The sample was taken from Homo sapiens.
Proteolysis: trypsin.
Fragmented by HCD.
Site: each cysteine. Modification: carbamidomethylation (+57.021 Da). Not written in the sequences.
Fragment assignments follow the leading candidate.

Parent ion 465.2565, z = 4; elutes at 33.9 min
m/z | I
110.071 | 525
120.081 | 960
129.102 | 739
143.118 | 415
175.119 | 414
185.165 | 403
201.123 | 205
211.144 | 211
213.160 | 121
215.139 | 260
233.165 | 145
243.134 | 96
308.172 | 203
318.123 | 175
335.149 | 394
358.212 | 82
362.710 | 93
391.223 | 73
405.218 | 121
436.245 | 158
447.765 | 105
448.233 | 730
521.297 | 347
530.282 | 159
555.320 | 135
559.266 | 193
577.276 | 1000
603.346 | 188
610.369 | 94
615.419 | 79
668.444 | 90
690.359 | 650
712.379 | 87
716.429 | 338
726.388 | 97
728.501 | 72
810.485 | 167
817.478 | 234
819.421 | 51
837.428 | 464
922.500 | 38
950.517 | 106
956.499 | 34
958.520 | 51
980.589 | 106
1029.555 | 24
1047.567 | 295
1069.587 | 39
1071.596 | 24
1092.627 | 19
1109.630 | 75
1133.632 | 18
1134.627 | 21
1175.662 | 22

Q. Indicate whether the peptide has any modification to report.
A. No, nothing to report.

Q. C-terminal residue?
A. R, arginine.

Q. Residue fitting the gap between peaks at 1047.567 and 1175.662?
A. Here the gap is 128.095, a match for lysine (K) with its residue mass of 128.095.

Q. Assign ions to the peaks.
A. imm. H = 110.071; imm. F = 120.081; y1 = 175.119; a2 = 185.165; int PL = 211.144; b2 = 213.160; int LE-CO = 215.139; int LE = 243.134; int LGH = 308.172; y2-NH3 = 318.123; y2 = 335.149; int PLF = 358.212; y3 = 448.233; y12^3+ = 530.282; y4-H2O = 559.266; y4 = 577.276; y5 = 690.359; y11^2+ = 726.388; y6-H2O = 819.421; y6 = 837.428; y7 = 950.517; y8-H2O = 1029.555; y8 = 1047.567; y9 = 1175.662

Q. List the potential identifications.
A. VLGHFEKPLFLELCR
Certainty: confident